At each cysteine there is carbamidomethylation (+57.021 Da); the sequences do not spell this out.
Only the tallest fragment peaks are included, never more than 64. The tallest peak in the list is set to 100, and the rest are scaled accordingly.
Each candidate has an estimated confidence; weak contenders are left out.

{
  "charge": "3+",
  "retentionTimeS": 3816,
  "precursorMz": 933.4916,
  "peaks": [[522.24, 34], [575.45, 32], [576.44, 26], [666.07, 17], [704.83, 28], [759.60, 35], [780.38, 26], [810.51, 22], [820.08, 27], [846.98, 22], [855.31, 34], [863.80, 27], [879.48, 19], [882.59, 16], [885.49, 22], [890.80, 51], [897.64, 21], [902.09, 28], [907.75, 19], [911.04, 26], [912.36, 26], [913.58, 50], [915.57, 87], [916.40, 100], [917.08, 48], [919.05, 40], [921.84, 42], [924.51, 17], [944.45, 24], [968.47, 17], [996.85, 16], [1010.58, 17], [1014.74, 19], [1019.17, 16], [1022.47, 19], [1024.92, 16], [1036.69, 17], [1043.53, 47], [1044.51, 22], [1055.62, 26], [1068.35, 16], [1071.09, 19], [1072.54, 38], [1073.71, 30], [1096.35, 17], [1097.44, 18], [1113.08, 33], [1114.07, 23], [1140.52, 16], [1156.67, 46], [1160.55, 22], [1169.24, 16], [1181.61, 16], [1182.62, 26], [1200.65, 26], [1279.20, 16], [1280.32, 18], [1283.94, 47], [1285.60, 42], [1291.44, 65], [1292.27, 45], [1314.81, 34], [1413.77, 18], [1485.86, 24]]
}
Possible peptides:
1. ESREQATQIIEQANKQANAIIEDAK (secure, 99%)
Error: +11.6 ppm | Share of listed intensity explained: 35% | Bonds covered: 13 of 24 | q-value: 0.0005 | Measured neutral mass: 2797.453 Da | Order not fixed by the main ion series: S2-I9, A17-N18, A19-I20, E22-D23, A24-K25
Assigned peaks: 575.45 -> y5, 759.60 -> y7, 944.45 -> y9, 1072.54 -> y10, 1200.65 -> y11, 1314.81 -> y12, 890.80 -> y24^3, 1043.53 -> b9, 522.24 -> b9^2, 1156.67 -> b10, 1285.60 -> b11, 1413.77 -> b12, 1169.24 -> b21^2, 1291.44 -> b23^2, 1055.62 -> y10-NH3, 1182.62 -> y11-H2O, 919.05 -> b16-H2O^2, 1044.51 -> b9 iso1, 1073.71 -> y10 iso1

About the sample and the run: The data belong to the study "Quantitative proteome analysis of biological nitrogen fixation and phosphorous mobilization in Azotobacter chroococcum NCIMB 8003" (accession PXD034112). Recorded for this sample: organism: Azotobacter chroococcum; strain: NCIMB 8003; material: cells. The protein sample was treated with trypsin for digestion. Spectra were recorded on Orbitrap Fusion using CID fragmentation. Fragment m/z values are accurate only to about 0.5.